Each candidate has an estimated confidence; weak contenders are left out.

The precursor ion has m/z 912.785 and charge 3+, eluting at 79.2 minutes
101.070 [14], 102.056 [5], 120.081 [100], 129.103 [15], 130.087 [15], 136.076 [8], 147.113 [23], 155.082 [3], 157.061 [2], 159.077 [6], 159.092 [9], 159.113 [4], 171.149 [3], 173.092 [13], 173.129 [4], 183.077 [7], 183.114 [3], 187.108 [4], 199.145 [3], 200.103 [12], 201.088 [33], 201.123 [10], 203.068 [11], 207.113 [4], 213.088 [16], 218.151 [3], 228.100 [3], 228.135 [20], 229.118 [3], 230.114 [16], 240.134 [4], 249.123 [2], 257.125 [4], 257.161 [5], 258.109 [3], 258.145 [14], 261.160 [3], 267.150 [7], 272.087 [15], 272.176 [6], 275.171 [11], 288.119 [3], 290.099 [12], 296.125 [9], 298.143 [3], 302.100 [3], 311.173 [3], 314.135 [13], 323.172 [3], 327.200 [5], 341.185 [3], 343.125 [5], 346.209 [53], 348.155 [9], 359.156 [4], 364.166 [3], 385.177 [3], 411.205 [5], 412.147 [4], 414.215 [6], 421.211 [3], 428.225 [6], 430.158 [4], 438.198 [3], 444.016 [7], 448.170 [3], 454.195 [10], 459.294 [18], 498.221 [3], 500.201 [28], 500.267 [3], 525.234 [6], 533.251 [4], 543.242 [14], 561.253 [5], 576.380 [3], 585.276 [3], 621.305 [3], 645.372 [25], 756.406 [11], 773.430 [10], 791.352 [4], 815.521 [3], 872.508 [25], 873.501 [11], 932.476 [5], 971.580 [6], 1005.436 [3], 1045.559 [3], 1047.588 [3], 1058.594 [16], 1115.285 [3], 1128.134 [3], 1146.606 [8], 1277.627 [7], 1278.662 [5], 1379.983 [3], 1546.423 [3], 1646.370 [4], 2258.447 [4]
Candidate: SDSASLFTQEPDTADLSVVQWIAQK
Certainty: very strong, 99%
Also possible: -
Modified residues: none
Matched intensity: 72%
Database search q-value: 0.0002
Protein: Lipoprotein (HMPREF9195_00177, A0AA87TG25)
Neutral mass: 2735.333 Da
Residues whose order the peaks leave open: S1-D2, A4-S5, F7-L16
Peaks accounted for: 101.070 is imm. Q | 102.056 is imm. E | 120.081 is imm. F | 129.103 is y1-18 | 130.087 is y1-17 | 147.113 is y1 | 155.082 is internal TA-18 | 159.077 is internal SA | 159.092 is imm. W | 159.113 is internal SV-28 | 171.149 is internal VV-28 | 173.092 is internal TA | 173.129 is internal SL-28 | 183.114 is internal SL-18 | 187.108 is internal SV | 199.145 is internal VV | 200.103 is internal AQ | 201.123 is internal SL | 203.068 is b2 | 213.088 is internal PD | 228.135 is internal VQ | 229.118 is internal DL | 230.114 is internal TQ | 249.123 is internal FT | 257.161 is y2-18 | 258.109 is internal QE | 258.145 is y2-17 | 261.160 is internal LF | 272.087 is b3-18 | 275.171 is y2 | 288.119 is internal DTA | 290.099 is b3 | 296.125 is internal PDT-18 | 314.135 is internal PDT | 343.125 is b4-18 | 346.209 is y3 | 359.156 is internal TQE | 414.215 is internal VQW | 430.158 is b5-18 | 448.170 is b5 | 459.294 is y4 | 500.201 is internal PDTAD | 543.242 is b6-18 | 561.253 is b6 | 645.372 is y5 | 756.406 is y6-17 | 773.430 is y6 | 791.352 is b8-18 | 872.508 is y7 | 971.580 is y8 | 1058.594 is y9

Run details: Sample conditions: material: cell pellet. Protein cleavage by trypsin. MS used: Q Exactive.